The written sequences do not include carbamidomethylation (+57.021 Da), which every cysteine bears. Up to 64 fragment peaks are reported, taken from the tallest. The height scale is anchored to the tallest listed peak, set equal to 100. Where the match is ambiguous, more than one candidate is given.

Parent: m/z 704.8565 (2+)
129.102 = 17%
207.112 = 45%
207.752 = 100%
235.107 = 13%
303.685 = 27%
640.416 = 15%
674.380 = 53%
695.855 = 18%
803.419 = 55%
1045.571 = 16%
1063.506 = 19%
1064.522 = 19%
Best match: AYENKEVELASR
Confidence: 90%
Not ruled out: n/a
Modified residues: none; Formula: C60H97N17O22; Theoretical neutral mass: 1407.6994 Da; Precursor mass error: -0.7 ppm; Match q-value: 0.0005; Precursor neutral mass: 1407.698 Da
Fragment assignments: 803.419: y(7) | 674.380: y(6) | 207.112: a(2) | 695.855: parent-H2O^2+ | 1045.571: y(9) | 235.107: b(2)

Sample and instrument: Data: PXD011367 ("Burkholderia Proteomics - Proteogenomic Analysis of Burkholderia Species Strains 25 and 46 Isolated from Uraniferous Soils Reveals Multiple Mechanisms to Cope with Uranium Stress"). Biological source: Burkholderia sp. H5.7(2011). Recorded for this sample: strain: SRS-46; genome: SAMN08567954; material: cells; treatment: uranyl nitrate; dose: 1000 µM uranium; time: 1 day; medium: 4 M medium with 0.04% yeast extract. The proteins were cleaved with trypsin. Tandem mass spectra were obtained on Q Exactive.